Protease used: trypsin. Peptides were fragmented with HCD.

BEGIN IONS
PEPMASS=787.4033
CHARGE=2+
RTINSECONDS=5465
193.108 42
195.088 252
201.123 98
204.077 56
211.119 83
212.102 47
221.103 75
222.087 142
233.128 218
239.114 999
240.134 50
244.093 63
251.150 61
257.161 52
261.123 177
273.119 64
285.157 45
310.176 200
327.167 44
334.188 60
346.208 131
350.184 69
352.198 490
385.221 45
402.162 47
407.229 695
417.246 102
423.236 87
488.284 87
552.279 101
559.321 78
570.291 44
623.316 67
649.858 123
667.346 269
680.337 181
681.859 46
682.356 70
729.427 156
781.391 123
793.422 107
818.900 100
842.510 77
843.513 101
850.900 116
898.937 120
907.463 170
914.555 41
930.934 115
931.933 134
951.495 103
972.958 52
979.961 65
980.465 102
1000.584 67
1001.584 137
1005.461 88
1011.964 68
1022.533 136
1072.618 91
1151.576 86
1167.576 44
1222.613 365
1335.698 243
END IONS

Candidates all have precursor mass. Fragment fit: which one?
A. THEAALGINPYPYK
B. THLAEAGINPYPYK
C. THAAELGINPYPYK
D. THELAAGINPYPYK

B, namely THLAEAGINPYPYK.

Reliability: 99%
Peak annotations: 239.11 (b(2)), 407.23 (y(3)), 352.20 (b(3)), 1222.61 (y(11)), 667.35 (y(5)), 1335.70 (y(12)), 233.13 (internal PY-CO), 310.18 (y(2)), 680.34 (b(7)), 261.12 (internal PY), 907.46 (b(9)), 1022.53 (y(9)), 781.39 (y(6)), 793.42 (b(8)), 951.50 (y(8)), 552.28 (b(5)), 423.24 (b(4)), 1151.58 (y(10)), 211.12 (a(2)), 221.10 (b(2)-H2O), 623.32 (b(6)), 251.15 (internal HL), 334.19 (b(3)-H2O), 212.10 (internal NP), 285.16 (internal GIN), 570.29 (y(4)), 1167.58 (b(11))
Probable second peptide in the scan: VTGNEASAIGLAAAAQK (2+, m/z 786.42): 201.12 (b(2)), 346.21 (y(3)), 417.25 (y(4)), 488.28 (y(5)), 559.32 (y(6)), 729.43 (y(8)), 842.51 (y(9)), 1000.58 (y(11))